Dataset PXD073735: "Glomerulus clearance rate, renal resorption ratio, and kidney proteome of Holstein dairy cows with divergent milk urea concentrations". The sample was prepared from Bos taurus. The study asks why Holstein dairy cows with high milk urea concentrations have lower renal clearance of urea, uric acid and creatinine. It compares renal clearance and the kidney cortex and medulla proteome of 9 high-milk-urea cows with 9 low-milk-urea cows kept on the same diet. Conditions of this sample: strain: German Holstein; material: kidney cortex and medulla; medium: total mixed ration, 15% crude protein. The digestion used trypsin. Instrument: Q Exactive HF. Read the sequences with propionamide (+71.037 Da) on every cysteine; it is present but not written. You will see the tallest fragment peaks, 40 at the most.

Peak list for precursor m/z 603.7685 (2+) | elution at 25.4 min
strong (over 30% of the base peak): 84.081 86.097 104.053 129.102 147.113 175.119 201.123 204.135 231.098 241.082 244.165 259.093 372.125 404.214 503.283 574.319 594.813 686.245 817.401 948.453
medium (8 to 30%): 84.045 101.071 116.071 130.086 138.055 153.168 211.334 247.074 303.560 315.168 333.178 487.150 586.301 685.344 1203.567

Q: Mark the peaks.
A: 84.045 immonium E-H2O, 84.081 immonium K-NH3, 101.071 immonium Q, 104.053 immonium M, 129.102 y1-H2O, 130.086 y1-NH3, 147.113 y1, 204.135 y2, 231.098 a2, 241.082 b2-H2O, 247.074 int MD, 259.093 b2, 315.168 y3-H2O, 333.178 y3, 372.125 b3-H2O, 404.214 y4, 487.150 b4-H2O, 503.283 y5, 574.319 y6, 686.245 b6-H2O, 817.401 y8, 948.453 y9

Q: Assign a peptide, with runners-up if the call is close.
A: EEMDQAVAEGK (high)

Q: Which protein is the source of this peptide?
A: Bifunctional coenzyme A synthase (COASY, E1BEL9), residues 453 to 463.

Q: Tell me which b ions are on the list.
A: b2.